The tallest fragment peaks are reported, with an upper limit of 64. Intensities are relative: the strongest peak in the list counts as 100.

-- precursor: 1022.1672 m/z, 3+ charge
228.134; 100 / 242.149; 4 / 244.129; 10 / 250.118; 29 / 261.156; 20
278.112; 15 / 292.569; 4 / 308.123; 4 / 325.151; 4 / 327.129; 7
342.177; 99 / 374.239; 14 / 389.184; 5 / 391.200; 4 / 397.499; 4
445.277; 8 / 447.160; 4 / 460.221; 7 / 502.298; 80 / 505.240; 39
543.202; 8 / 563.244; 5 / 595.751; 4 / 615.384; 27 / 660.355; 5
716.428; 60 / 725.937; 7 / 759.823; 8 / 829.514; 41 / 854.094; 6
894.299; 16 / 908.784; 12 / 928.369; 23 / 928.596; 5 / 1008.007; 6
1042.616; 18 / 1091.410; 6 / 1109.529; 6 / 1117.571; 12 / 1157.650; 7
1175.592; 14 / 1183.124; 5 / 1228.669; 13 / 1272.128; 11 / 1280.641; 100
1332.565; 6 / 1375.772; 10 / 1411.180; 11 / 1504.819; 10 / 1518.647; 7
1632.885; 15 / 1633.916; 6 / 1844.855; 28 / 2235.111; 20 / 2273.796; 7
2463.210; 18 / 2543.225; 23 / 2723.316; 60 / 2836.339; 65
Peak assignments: 228.134: b2; 242.149: internal IGA; 244.129: y2-NH3; 250.118: internal NY-CO; 261.156: y2; 278.112: internal NY; 325.151: b3-NH3; 327.129: internal PND; 342.177: b3; 374.239: y3; 391.200: internal INY; 445.277: y4; 502.298: y5; 505.240: b4; 543.202: internal PNDSE; 615.384: y6; 716.428: y7; 829.514: y8; 1042.616: y10; 1117.571: y20(2+); 1157.650: y11; 1272.128: y23-NH3(2+); 1280.641: y23(2+); 1375.772: y13; 1632.885: y15; 2463.210: y22; 2543.225: y23-NH3; 2723.316: y24
Rank 1: NINYPNDSED(cam)NVKEFADNVITIGAINK (confidence 0.35); alternatively NINYPNDSE(cam)DNVKEFADNVITIGAINK (confidence 0.30)
The peaks do not settle the modification site.

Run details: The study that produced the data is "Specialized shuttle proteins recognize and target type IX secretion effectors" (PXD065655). The sample was prepared from Flavobacterium johnsoniae. Sample details: strain: CJ1827 (streptomycin-resistant derivative of ATCC 17061); material: cell lysate; medium: Casitone Yeast Extract (CYE); extract: anti-GFP co-immunoprecipitation after DSSO cross-linking. Enzymatic digestion was performed using trypsin. Analysis was carried out on Q Exactive Plus. Multiply charged fragments may be listed at their singly charged m/z, since the data were charge-deconvoluted.